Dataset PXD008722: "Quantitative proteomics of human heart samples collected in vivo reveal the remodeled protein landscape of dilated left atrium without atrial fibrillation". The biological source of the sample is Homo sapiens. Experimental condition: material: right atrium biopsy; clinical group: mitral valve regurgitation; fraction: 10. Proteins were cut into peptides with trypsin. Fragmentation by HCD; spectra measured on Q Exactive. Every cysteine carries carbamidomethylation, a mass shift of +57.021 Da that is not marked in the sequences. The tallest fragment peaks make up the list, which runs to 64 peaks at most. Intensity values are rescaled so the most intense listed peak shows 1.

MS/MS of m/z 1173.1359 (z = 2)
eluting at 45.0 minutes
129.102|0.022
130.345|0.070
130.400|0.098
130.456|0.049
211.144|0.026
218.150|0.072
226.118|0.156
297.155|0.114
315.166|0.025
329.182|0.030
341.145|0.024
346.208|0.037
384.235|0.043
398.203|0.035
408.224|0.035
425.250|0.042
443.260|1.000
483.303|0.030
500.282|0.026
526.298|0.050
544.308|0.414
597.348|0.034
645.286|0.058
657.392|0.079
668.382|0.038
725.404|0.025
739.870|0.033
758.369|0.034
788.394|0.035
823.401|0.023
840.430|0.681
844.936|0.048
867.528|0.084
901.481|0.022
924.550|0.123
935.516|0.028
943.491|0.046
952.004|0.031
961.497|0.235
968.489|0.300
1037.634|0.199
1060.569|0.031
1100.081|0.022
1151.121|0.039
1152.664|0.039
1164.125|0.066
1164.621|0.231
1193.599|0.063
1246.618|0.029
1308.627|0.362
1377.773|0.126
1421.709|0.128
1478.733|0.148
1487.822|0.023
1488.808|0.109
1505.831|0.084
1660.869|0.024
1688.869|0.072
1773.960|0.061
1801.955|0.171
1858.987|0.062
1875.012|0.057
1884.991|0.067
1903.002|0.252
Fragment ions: 218.150: y2; 346.208: y3; 443.260: y4; 544.308: y5; 657.392: y6; 867.528: y8; 924.550: y9; 1037.634: y10; 1152.664: y11; 1377.773: y14; 1505.831: y15; 384.235: b3; 483.303: b4; 597.348: b5; 668.382: b6; 725.404: b7; 840.430: b8; 968.489: b9; 1193.599: b12; 1308.627: b13; 1421.709: b14; 1478.733: b15; 739.870: b15²⁺; 788.394: b16²⁺; 1688.869: b17; 844.936: b17²⁺; 1801.955: b18; 901.481: b18²⁺; 1903.002: b19; 952.004: b19²⁺; 1100.081: b22²⁺; 129.102: y1-H2O; 329.182: y3-NH3; 425.250: y4-H2O; 526.298: y5-H2O; 1487.822: y15-H2O; 1488.808: y15-NH3; 823.401: b8-NH3; 1884.991: b19-H2O; 943.491: b19-NH3²⁺; 1660.869: a17; 1773.960: a18; 1875.012: a19; 1164.125: parent-H2O²⁺; 1164.621: parent-NH3²⁺; 211.144: internal PL; 226.118: internal QP; 297.155: internal PQA; 341.145: internal DQP; 398.203: internal TPQA
Plausible peptides:
* NLRVNAGDQPGADLGPLITPQAK (high)
Calculated mass: 2344.2499 Da
Precursor mass error: +3.1 ppm
Intensity explained: 88%
Cleavages seen: 18 of 22
Taxon: Homo sapiens
Residues the ladder does not order: N1-R3, P10-A12